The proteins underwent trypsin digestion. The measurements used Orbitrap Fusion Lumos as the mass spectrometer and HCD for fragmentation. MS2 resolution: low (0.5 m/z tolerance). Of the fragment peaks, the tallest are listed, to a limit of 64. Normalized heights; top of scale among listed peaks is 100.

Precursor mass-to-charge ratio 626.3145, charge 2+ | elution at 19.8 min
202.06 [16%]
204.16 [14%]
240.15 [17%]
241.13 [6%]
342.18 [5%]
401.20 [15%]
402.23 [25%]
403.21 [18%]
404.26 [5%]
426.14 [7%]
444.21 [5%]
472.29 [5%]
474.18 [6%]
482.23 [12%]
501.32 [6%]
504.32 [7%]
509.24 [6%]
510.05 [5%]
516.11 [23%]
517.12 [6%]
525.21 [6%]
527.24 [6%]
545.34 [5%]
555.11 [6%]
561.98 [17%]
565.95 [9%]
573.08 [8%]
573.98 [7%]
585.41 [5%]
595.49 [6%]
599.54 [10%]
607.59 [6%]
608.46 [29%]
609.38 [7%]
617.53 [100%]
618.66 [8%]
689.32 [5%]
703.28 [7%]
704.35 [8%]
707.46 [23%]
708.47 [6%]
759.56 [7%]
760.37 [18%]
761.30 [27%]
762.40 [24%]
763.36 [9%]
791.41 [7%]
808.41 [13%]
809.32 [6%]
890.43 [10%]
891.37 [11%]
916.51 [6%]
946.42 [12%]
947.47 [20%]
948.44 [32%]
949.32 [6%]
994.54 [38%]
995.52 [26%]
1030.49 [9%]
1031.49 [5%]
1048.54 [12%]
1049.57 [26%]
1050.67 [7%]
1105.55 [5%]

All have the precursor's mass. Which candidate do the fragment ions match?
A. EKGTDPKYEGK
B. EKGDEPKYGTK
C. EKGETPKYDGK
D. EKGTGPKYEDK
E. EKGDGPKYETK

Chosen: C (EKGETPKYDGK). The b and y ions that match come to 6 for A, 5 for B, 12 for C, 3 for D and 3 for E.

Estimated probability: 99%
Annotation:
617.53  precursor-H2O++
994.54  y9
995.52  y9 iso1
707.46  y6
240.15  b2-H2O
561.98  y10++
204.16  y2
808.41  y7
482.23  y4
1048.54  b9
1030.49  b9-H2O
426.14  b4-H2O
791.41  y7-NH3
809.32  y7 iso1
708.47  y6 iso1
916.51  b8-NH3
527.24  b5-H2O
545.34  b5
444.21  b4
689.32  y6-H2O